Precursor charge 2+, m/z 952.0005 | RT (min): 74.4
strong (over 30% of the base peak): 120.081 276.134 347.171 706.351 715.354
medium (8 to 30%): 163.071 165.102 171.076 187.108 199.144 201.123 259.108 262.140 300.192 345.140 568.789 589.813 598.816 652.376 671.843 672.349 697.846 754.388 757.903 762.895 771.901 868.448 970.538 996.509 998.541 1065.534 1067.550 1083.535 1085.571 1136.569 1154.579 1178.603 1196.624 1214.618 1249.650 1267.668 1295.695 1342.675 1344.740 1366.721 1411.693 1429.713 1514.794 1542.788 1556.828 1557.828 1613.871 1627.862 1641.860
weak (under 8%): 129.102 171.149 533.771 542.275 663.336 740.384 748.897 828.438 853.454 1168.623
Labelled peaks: 163.071: y2 | 262.140: y3 | 1344.740: y13 | 1556.828: y15 | 1627.862: y16 | 276.134: b2 | 347.171: b3 | 828.438: b7 | 998.541: b9 | 1085.571: b10 | 1214.618: b11 | 1342.675: b12 | 671.843: b12²⁺ | 1429.713: b13 | 715.354: b13²⁺ | 1542.788: b14 | 771.901: b14²⁺ | 1641.860: b15 | 672.349: y7-NH3 | 259.108: b2-NH3 | 1411.693: b13-H2O | 706.351: b13-H2O²⁺ | 762.895: b14-H2O²⁺ | 1514.794: a14 | 1613.871: a15 | 171.149: internal VV-CO | 187.108: internal VS | 199.144: internal VV | 201.123: internal IS | 300.192: internal SLV | 345.140: internal SEQ | 652.376: internal PDLRGI | 120.081: F immonium | 1557.828: y15 M+1
Suggested sequence: FQAPDLRGISEQSLVVSG [99%]
PTMs: none; Molecular formula: C83H135N23O28; Theoretical neutral mass: 1901.9847 Da; Explained intensity: 63%; Organism: Homo sapiens; Precursor neutral mass: 1901.986 Da; Residues the ladder does not order: F1-Q2, P4-D5, L6-R7, G8-I9, S17-G18

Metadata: Source species: Homo sapiens. Peptides analyzed as is, no protease digest. The measurements used Orbitrap Fusion Lumos as the mass spectrometer and HCD for fragmentation.